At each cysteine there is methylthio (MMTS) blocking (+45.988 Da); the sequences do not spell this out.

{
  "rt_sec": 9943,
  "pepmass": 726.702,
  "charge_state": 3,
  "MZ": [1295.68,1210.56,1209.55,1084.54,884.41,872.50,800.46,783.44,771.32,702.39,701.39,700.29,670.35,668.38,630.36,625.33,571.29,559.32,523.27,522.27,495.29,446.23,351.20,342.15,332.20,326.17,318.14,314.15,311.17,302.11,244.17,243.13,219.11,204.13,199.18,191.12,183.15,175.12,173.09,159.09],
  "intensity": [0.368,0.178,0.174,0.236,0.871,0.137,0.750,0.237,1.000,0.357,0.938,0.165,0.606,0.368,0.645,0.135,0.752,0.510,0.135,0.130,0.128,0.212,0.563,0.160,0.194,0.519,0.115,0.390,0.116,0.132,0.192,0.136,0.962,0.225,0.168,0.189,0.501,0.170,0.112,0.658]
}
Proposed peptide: CVVHTNALPIDWLVGYFGK (confidence 99%)
Formula: C102H152N24O25S2 | Monoisotopic mass: 2177.0802 Da | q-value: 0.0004 | Source protein: Clathrin heavy chain (CHC1, P22137) | Protein positions: 645-663 | Observed mass: 2177.084 Da
Peak assignments: W immonium (159.09) | y_2 (204.13) | int(PID) (326.17) | y_3 (351.20) | y_5 (571.29) | int(PIDWL) (625.33) | y_6 (670.35) | b_6 (700.29) | b_7 (771.32) | y_7 (783.44) | b_8 (884.41) | y_9 (1084.54)

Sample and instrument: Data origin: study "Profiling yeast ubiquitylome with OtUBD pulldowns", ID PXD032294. Origin (species): Saccharomyces cerevisiae. Sample conditions: material: whole cell lysate, affinity pulldown eluate; medium: YPD; time: mid-exponential phase. Digestion: trypsin. Recorded on Q Exactive.